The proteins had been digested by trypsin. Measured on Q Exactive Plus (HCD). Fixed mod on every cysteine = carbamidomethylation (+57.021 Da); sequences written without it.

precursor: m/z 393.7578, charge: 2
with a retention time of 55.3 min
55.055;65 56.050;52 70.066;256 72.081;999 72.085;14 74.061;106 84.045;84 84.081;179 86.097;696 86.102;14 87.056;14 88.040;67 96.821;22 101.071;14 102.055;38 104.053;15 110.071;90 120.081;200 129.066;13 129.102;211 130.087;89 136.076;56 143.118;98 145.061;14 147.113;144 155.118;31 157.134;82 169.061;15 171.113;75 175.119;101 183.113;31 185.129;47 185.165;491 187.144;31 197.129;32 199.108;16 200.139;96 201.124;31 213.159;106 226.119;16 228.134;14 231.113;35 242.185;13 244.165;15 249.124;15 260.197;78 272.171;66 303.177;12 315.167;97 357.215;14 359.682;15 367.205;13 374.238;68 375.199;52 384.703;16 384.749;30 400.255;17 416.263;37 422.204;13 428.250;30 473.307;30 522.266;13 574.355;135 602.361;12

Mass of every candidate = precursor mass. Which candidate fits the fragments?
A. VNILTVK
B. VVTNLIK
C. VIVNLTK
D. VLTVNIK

Which one? D, VLTVNIK. Per candidate, the matched b and y ions number 1 for A, 3 for B, 3 for C and 6 for D.

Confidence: secure, 98%
Fragment ions:
72.081 immonium V
74.061 immonium T
84.081 immonium K-NH3
86.097 immonium L/I
87.056 immonium N
129.102 y1-H2O
130.087 y1-NH3
147.113 y1
183.113 internal-TV-H2O
185.165 a2
200.139 internal-NI-CO
201.124 internal-TV
213.159 b2
228.134 internal-NI
242.185 y2-H2O
260.197 y2
315.167 internal-TVN
357.215 y3-NH3
374.238 y3
384.749 prec-H2O²⁺
428.250 internal-LTVN
473.307 y4
574.355 y5